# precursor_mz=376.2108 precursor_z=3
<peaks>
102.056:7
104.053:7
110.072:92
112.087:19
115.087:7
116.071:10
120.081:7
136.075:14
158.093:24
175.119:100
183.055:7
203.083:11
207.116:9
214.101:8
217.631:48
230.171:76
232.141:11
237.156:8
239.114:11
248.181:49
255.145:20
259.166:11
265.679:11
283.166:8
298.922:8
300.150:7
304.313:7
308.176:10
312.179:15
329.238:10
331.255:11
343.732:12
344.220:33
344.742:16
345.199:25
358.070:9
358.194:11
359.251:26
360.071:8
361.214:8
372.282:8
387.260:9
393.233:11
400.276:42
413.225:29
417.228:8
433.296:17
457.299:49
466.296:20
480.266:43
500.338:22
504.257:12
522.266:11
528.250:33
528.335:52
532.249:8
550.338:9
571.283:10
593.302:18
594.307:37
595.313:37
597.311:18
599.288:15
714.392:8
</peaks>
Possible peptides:
* [TMT6plex]-IGGAADTHR, probability 0.99
Modified residues: a TMT 6/10/11-plex tag on the N-terminus; Chemical formula: C44[13C]4H80N15[15N]O15; Monoisotopic mass: 1125.6094 Da; Cleavages seen: 7 of 8; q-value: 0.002; Protein: Glutaredoxin-2, mitochondrial (Glrx2, Q6AXW1); Peptide ends: one end was not made by the enzyme; Order not fixed by the main ion series: I1-G2
Marked peaks:
y1	175.12
y2	312.18
y3	413.23
y3(2+)	207.12
y4	528.25
y5	599.29
y5(2+)	300.15
b2	400.28
b3	457.30
b4	528.34
b6	714.39
y1-NH3	158.09
a2	372.28
a4	500.34
Imm-H	110.07
Imm-R-NH3	112.09
cleaved tag	230.17

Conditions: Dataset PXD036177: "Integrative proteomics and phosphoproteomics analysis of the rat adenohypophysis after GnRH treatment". Organism: Rattus norvegicus. Experimental condition: material: adenohypophysis; multiplexed conditions: negative control and GnRH (gonadorelin) treated. Digested with trypsin. Acquisition details: instrument Q Exactive HF, fragmentation HCD.